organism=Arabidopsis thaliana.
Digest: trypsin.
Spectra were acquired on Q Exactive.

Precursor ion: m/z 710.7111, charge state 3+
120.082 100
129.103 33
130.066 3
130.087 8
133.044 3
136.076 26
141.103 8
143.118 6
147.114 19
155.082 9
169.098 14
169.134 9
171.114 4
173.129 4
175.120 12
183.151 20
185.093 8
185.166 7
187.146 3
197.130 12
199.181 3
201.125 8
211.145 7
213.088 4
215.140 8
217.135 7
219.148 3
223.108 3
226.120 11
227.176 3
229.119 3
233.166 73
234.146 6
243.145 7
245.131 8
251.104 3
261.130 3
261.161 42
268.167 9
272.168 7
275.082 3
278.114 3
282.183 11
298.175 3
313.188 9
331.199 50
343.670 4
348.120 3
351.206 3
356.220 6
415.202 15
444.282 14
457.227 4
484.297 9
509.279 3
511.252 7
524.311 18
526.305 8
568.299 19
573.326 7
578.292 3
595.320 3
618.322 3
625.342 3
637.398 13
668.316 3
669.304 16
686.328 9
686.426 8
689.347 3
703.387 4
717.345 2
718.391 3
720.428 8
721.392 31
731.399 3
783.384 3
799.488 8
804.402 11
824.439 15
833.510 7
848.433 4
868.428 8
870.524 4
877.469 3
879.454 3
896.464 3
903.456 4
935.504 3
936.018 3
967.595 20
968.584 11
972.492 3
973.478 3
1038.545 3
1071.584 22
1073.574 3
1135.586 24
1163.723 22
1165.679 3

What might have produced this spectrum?
QIGINC[Carbamidomethyl]PIVPGIM[Oxidation]PISNYK
Estimated confidence: almost certain, 99%

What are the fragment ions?
147.114 y1
511.252 y4
721.392 y6
868.428 y7
1038.545 y9
1135.586 y10
568.299 y10^2
526.305 b5
686.328 b6
783.384 b7
896.464 b8
129.103 y1-H2O
130.087 y1-NH3
703.387 y6-H2O
1071.584 y10-CH4SO
509.279 b5-NH3
668.316 b6-H2O
669.304 b6-NH3
879.454 b8-NH3
133.044 C(cam) immonium
136.076 Y immonium

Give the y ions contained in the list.
y1, y4, y6, y7, y9 and y10.

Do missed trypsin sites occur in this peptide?
None.

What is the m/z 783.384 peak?
Ion b7 is the peak at m/z 783.384: the first 7 residues (QIGINCP), charge 1+.